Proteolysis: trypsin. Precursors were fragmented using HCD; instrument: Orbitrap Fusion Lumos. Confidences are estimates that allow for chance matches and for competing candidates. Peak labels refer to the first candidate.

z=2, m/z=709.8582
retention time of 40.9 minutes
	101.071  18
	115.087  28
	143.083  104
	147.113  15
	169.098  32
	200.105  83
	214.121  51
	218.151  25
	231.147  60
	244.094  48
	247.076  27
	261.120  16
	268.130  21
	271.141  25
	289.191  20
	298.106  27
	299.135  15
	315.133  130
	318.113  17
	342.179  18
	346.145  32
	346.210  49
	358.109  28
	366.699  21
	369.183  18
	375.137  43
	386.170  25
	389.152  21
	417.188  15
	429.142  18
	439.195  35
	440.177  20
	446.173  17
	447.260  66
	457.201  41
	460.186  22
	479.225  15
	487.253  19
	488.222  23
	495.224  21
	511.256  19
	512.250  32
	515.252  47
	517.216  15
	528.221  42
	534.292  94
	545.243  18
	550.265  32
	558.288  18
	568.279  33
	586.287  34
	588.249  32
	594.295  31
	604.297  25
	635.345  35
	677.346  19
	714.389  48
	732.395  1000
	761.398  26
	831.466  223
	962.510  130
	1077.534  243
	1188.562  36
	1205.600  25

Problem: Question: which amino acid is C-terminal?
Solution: K, lysine.

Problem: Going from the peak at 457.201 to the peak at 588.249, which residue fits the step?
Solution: It works out to 131.048, which fits methionine (M) (residue mass 131.040).

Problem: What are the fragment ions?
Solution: y1 +K at 147.113 | y2 +A at 218.151 | y3 +A at 289.191 | y4 +G at 346.210 | y5 +T at 447.260 | y6 +S at 534.292 | y7 +T at 635.345 | y8 +P at 732.395 | y8^2 at 366.699 | y9 +V at 831.466 | y10 +M at 962.510 | y11 +N[+0.9840] at 1077.534 | y12 +Q at 1205.600 | b2 +AA at 143.083 | b3 +A at 214.121 | b4 +Q at 342.179 | b5 +N[+0.9840] at 457.201 | b6 +M at 588.249 | y8-18 at 714.389 | y12-17 at 1188.562 | y12-18^2 at 594.295 | b5-18 at 439.195 | b5-17 at 440.177 | a2 at 115.087 | internal AQ at 200.105 | internal QN[+0.9840] at 244.094 | internal N[+0.9840]M at 247.076 | internal AAQ at 271.141 | internal AQN[+0.9840] at 315.133 | internal N[+0.9840]MV at 346.145 | internal QN[+0.9840]M at 375.137 | internal AAQN[+0.9840] at 386.170 | internal AQN[+0.9840]M at 446.173 | internal PTSTGA at 515.252 | imm. Q at 101.071

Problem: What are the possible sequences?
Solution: AAAQN[+0.9840]MVPTSTGAAK
Chance of being right: 99%